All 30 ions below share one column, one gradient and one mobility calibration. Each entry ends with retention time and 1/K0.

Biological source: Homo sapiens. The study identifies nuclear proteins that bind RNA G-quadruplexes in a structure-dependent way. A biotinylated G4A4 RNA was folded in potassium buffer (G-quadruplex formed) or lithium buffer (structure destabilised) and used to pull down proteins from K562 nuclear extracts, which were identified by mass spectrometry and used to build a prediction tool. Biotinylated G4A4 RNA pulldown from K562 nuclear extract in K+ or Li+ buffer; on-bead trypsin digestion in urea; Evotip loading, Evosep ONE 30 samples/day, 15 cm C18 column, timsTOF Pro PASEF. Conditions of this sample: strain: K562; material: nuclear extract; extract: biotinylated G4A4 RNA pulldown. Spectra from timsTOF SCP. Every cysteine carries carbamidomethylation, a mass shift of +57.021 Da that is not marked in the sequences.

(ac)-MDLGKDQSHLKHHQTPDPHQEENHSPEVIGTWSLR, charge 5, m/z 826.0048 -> 1/K0 0.978, RT 22.0 min
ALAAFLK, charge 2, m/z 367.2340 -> 1/K0 0.721, RT 25.8 min
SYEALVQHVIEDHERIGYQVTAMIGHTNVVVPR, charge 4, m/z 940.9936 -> 1/K0 1.112, RT 41.8 min
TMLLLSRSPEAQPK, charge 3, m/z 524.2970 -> 1/K0 0.813, RT 21.5 min
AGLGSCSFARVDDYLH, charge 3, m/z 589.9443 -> 1/K0 0.830, RT 29.0 min
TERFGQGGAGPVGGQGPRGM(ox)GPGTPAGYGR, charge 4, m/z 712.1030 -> 1/K0 0.894, RT 16.1 min
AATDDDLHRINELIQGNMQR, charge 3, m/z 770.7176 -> 1/K0 0.884, RT 32.3 min
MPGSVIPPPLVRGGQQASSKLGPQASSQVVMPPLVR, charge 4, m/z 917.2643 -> 1/K0 1.036, RT 31.5 min
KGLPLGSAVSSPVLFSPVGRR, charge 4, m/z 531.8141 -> 1/K0 0.857, RT 28.6 min
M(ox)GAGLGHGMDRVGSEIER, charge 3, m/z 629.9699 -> 1/K0 0.871, RT 17.4 min
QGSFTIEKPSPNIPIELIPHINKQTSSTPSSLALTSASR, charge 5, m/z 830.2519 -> 1/K0 1.012, RT 32.3 min
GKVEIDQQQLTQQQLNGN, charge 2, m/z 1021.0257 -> 1/K0 1.124, RT 20.1 min
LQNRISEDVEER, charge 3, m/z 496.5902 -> 1/K0 0.767, RT 15.0 min
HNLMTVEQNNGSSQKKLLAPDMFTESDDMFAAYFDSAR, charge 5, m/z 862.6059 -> 1/K0 1.044, RT 40.2 min
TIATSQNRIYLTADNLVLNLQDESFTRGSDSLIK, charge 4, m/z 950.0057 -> 1/K0 1.129, RT 41.8 min
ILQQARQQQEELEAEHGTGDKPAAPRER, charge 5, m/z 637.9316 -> 1/K0 0.892, RT 14.7 min
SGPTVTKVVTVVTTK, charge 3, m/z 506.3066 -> 1/K0 0.764, RT 20.9 min
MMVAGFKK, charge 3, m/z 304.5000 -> 1/K0 0.674, RT 15.5 min
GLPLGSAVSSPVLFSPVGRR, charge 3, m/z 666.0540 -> 1/K0 0.920, RT 32.6 min
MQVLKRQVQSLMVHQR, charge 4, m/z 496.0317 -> 1/K0 0.775, RT 18.6 min
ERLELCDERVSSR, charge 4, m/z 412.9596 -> 1/K0 0.743, RT 15.3 min
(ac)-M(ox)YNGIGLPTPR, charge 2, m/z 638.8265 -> 1/K0 0.915, RT 30.4 min
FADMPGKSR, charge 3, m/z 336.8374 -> 1/K0 0.713, RT 12.1 min
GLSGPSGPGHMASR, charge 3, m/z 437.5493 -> 1/K0 0.763, RT 12.0 min
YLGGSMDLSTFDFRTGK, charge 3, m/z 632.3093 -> 1/K0 0.846, RT 32.6 min
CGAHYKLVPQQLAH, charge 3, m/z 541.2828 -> 1/K0 0.811, RT 17.1 min
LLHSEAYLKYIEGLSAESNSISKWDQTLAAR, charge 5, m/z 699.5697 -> 1/K0 0.974, RT 39.6 min
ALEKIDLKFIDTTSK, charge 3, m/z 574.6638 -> 1/K0 0.785, RT 26.5 min
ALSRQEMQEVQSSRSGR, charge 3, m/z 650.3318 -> 1/K0 0.867, RT 13.2 min
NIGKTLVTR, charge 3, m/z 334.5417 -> 1/K0 0.699, RT 12.8 min